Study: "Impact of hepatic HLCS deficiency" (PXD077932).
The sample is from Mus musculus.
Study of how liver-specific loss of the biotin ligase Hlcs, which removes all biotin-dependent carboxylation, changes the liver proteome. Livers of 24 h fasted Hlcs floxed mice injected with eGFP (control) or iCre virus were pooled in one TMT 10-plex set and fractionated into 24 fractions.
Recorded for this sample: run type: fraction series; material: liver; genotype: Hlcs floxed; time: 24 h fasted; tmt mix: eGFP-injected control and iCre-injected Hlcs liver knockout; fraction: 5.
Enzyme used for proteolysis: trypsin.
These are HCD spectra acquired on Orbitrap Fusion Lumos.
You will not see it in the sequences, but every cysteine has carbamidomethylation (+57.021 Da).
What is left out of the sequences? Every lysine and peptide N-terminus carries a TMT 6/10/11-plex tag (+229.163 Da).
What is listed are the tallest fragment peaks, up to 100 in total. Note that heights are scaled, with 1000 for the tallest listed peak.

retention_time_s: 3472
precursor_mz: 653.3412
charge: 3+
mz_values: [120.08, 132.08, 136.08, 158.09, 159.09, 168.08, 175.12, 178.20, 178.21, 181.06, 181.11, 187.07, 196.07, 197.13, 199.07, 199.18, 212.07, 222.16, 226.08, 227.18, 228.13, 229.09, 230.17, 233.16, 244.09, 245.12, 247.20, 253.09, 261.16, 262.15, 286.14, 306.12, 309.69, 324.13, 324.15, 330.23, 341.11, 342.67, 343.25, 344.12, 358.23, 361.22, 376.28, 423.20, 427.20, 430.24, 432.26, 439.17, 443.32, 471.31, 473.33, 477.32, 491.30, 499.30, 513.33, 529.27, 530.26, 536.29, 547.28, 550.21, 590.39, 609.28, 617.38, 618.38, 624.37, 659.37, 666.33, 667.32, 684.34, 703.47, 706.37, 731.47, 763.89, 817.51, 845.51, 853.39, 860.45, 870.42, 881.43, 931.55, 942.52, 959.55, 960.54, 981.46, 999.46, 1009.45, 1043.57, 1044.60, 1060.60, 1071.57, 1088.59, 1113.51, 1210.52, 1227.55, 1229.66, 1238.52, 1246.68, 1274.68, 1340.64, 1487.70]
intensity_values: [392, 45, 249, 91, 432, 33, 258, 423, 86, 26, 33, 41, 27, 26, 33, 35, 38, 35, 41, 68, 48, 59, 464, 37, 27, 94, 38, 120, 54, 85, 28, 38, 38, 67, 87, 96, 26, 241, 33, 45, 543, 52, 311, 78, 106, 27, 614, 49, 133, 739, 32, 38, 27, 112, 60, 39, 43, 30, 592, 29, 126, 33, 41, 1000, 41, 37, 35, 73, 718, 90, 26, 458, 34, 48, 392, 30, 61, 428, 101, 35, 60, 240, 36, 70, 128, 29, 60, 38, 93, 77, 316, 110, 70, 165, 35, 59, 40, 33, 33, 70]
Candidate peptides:
- QIFINNEWHDAVSR [almost certain]
Molecular formula: C85[13C]4H133N24[15N]O25
Monoisotopic mass: 1957.0009 Da
Precursor mass error: +0.4 ppm
Backbone bonds with an ion: 13 of 13
Source protein: Aldehyde dehydrogenase, mitochondrial (Aldh2, P47738)
Residues: 40-53
Species: Mus musculus
Measured neutral mass: 1957.002 Da
Ions assigned: imm(F) at 120.08 | y1-NH3 at 158.09 | imm(W) at 159.09 | y1 at 175.12 | int. DA at 187.07 | int. NE-H2O at 226.08 | int. IN at 228.13 | int. NN at 229.09 | tag ion at 230.17 | int. IF-CO at 233.16 | int. NE at 244.09 | y2-NH3 at 245.12 | int. HD at 253.09 | int. IF at 261.16 | y2 at 262.15 | int. DAV at 286.14 | int. HDA at 324.13 | int. WH at 324.15 | a1 at 330.23 | y6++ at 342.67 | b1 at 358.23 | y3 at 361.22 | int. HDAV at 423.20 | y7-NH3++ at 427.20 | y4 at 432.26 | int. WHD at 439.17 | a2 at 443.32 | b2 at 471.31 | y5-H2O at 529.27 | y5-NH3 at 530.26 | y5 at 547.28 | a3 at 590.39 | b3 at 618.38 | y6-H2O at 666.33 | y6-NH3 at 667.32 | y6 at 684.34 | a4 at 703.47 | b9++ at 706.37 | b4 at 731.47 | b10++ at 763.89 | a5 at 817.51 | b5 at 845.51 | y7-NH3 at 853.39 | y7 at 870.42 | a6 at 931.55 | b6-NH3 at 942.52 | b6 at 959.55 | y8-H2O at 981.46 | y8 at 999.46 | a7 at 1060.60 | b7-NH3 at 1071.57 | b7 at 1088.59 | y9 at 1113.51 | y10-NH3 at 1210.52 | y10 at 1227.55 | a8 at 1246.68 | b8 at 1274.68 | y11 at 1340.64 | y12 at 1487.70